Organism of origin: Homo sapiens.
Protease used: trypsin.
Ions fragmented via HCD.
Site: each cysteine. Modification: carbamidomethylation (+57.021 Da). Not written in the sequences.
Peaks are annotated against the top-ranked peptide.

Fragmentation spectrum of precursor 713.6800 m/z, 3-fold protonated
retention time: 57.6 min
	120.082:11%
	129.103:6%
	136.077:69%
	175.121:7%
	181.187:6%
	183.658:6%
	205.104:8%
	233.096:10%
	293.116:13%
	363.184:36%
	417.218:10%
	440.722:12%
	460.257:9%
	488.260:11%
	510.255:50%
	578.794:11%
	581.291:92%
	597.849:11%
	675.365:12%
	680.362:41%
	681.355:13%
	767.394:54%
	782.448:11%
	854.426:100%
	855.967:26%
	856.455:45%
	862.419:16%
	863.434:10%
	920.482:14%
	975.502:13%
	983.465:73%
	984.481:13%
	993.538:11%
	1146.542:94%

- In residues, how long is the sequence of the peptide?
  19 amino acid residues.

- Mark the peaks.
  y1 +R 175.121, y3 +GM 363.184, y4 +F 510.255, y5 +A 581.291, y6 +V 680.362, y7 +S 767.394, y8 +S 854.426, y9 +E 983.465, y10 +Y 1146.542, b2 +MT 233.096, b4 +IA 417.218, b5 +A 488.260, b8-H2O 862.419, b9-H2O 975.502, a2 205.104, YE internal 293.116, imm F 120.082, imm Y 136.077

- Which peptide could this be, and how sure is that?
  MTIAAYQTLYESSVAFGMR
Conf.: fairly confident

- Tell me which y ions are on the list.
  y1, y3, y4, y5, y6, y7, y8, y9 and y10.

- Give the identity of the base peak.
  Assignment for m/z 854.426: y8, i.e. the last 8 residues (SSVAFGMR), charge 1+.

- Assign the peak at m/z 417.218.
  m/z 417.218: b4, the first 4 residues (MTIA), charge 1+.